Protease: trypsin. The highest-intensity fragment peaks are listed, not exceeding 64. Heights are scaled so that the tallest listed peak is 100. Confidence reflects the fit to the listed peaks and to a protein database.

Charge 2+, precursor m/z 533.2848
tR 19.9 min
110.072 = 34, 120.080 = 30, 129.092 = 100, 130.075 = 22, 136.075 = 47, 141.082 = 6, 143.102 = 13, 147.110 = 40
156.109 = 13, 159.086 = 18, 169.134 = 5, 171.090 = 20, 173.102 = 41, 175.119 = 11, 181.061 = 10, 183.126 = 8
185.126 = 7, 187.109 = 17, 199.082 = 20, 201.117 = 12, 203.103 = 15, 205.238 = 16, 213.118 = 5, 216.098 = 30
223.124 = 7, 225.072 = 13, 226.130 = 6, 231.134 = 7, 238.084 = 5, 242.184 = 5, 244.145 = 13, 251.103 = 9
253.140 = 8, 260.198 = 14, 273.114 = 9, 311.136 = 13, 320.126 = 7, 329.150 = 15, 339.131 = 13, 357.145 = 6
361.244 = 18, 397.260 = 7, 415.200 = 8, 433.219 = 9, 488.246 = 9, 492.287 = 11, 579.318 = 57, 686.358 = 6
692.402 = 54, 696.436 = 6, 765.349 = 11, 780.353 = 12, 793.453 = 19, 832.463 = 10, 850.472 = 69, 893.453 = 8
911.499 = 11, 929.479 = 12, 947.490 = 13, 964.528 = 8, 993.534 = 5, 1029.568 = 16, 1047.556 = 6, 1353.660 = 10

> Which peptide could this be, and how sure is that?
TNGTLSMTLK, probability 99%

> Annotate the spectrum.
147.110 is y(1) | 260.198 is y(2) | 361.244 is y(3) | 492.287 is y(4) | 579.318 is y(5) | 692.402 is y(6) | 793.453 is y(7) | 850.472 is y(8) | 964.528 is y(9) | 216.098 is b(2) | 832.463 is y(8)-H2O | 947.490 is y(9)-NH3 | 357.145 is b(4)-NH3 | 320.126 is int(SMT)

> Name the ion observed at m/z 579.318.
It is y(5) at m/z 579.318: the last 5 residues (SMTLK), charge 1+.

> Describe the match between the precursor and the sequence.
The theoretical m/z is 533.2841, which gives an error of +1.4 ppm.

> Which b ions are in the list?
b2.

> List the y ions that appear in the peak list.
y1, y2, y3, y4, y5, y6, y7, y8 and y9.